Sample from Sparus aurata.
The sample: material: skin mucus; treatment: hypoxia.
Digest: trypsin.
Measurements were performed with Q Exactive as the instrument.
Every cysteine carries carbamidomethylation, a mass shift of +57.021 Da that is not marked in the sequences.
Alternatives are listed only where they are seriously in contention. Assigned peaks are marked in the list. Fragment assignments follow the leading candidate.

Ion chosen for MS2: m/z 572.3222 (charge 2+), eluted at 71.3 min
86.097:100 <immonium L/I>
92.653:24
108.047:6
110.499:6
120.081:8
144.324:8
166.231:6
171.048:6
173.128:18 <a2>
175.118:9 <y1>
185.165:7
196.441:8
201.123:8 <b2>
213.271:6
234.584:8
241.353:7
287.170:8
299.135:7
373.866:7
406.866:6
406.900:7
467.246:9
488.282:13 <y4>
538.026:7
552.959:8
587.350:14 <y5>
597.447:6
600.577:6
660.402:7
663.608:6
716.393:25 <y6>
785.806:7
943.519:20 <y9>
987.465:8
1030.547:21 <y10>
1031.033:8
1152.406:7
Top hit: ISGGLEVLAER (prob. 99%)
Chemical formula: C49H86N14O17 | Theoretical neutral mass: 1142.6295 Da | Precursor mass error: +0.3 ppm | Explained intensity: 51% | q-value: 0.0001 | Organism: Sparus aurata | Residues whose order the peaks leave open: G3-L5, L8-E10